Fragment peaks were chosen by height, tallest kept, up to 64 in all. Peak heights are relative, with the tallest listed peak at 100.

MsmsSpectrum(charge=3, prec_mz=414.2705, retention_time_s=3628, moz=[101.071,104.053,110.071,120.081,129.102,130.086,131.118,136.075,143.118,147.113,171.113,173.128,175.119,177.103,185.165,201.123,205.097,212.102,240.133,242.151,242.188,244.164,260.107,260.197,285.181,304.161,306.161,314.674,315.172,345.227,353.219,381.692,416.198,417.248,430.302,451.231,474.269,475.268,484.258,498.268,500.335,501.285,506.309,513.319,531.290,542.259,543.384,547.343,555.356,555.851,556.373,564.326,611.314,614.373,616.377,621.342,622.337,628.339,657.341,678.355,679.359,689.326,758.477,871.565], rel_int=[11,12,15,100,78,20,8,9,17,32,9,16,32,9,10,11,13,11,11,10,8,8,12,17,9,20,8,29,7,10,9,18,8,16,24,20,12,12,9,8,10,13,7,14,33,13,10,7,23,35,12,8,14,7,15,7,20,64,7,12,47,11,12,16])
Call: IQKLTNLGILK
Assignment confidence: secure, 99%
Molecular formula: C57H105N15O15; Monoisotopic mass: 1239.7915 Da; Precursor error: -1.4 ppm; Cleavages seen: 7 of 10; Order taken from the database: I1-Q2, T5-N6, G8-I9
Ions assigned:
- Q immonium, 101.071
- y1-18, 129.102
- y1-17, 130.086
- y1, 147.113
- b2, 242.151
- y2, 260.197
- b3-17, 353.219
- y4, 430.302
- y9^2, 500.335
- y5, 543.384
- y10-18^2, 555.356
- y10-17^2, 555.851
- y7, 758.477
- y8, 871.565
Likely co-fragmented peptide: LKMQLPNIER, charge 3, m/z 414.57; its peaks: y1 175.119, b2 242.188, y2 304.161, y3 417.248, b4 501.285, y4 531.290, b5 614.373, y5 628.339

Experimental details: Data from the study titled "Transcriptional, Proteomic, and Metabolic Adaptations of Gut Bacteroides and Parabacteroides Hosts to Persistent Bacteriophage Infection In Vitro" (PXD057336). The digest was prepared with trypsin. The peptide ions were fragmented by HCD; the mass spectrometer was Orbitrap Exploris 480.